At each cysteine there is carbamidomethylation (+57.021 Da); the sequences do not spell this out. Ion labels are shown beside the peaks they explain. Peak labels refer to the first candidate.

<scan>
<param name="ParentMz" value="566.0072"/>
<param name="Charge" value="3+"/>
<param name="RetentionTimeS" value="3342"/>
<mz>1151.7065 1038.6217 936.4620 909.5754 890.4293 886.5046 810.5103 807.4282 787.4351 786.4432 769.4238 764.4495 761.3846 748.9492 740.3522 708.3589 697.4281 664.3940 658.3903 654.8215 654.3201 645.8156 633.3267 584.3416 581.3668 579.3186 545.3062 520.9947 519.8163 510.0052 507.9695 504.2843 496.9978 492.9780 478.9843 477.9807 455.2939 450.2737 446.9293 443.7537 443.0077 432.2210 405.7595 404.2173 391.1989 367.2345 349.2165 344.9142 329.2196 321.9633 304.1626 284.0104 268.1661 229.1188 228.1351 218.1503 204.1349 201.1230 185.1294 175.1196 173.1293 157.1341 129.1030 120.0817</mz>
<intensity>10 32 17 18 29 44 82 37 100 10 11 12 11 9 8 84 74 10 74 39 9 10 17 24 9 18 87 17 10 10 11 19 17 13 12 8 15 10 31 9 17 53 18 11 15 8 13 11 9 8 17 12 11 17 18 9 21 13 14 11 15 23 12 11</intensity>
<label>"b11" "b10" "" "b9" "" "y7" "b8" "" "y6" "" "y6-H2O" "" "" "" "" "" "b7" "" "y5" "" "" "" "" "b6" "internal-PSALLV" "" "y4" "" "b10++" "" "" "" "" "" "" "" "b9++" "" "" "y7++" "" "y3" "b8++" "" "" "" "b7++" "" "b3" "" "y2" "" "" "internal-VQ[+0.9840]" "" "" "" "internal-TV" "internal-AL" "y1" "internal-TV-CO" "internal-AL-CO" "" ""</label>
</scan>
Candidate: KTVPSALLVQ[+0.9840]LIQER, probability 0.99
Modified residues: deamidation on Q10 | Elemental formula: C76H134N20O23 | Monoisotopic mass: 1694.9931 Da | Precursor error: +3.9 ppm | Cleavages seen: 10 of 14 | Precursor neutral mass: 1695.000 Da | Order taken from the database: K1-V3, P4-A6

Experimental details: Organism of origin: Homo sapiens. Proteins were subjected to digestion with trypsin. The fragments were produced by HCD.